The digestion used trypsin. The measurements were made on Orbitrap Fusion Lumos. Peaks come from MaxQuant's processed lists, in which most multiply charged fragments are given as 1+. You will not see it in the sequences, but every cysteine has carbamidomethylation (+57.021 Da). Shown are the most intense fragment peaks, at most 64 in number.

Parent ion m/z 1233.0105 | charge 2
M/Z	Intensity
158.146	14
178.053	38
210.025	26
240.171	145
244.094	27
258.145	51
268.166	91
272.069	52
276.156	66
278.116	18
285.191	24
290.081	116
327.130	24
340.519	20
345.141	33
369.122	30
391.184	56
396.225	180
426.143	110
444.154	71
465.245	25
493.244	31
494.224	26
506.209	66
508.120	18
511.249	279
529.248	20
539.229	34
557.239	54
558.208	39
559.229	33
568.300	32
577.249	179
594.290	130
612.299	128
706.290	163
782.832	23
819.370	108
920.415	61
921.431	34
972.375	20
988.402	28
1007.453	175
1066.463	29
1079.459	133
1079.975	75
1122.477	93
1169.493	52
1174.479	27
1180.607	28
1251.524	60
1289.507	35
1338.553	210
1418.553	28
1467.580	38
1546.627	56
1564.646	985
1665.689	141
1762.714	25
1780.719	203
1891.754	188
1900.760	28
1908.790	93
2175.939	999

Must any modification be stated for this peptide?
Nope.

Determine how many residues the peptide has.
22 residues long.

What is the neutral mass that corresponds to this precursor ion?
Neutral mass = 2 × (m/z − 1.00728) = 2464.006 Da.

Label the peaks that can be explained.
y20 2175.939
y14 1564.646
int PGIQD 511.249
y12 1338.553
y16 1780.719
y17-NH3 1891.754
int PGIQ 396.225
y5 577.249
y9 1007.453
y6 706.290
y15 1665.689
y20-H2O++ 1079.459
int PGIQDT 612.299
b2 290.081
b4-H2O 426.143
y7 819.370
y17 1908.790
y10 1122.477
int PGI 268.166
y20-NH3++ 1079.975
b4 444.154
y2 276.156
y4 506.209
y8 920.415
y11 1251.524
y3 391.184
y14-H2O 1546.627
b5 557.239
b2-H2O 272.069
y2-H2O 258.145
int PESED 558.208
y13 1467.580
b5-H2O 539.229
int QDT 345.141
y5-H2O 559.229
b3-H2O 369.122
int QD 244.094
y16-H2O 1762.714
int QDT-H2O 327.130
y14++ 782.832

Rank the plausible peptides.
ECPGIQDTPESEDSTLEADDEK
Match confidence: confident

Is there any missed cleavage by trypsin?
The peptide contains none.

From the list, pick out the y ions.
y2, y3, y4, y5, y6, y7, y8, y9, y10, y11, y12, y13, y14, y15, y16, y17 and y20.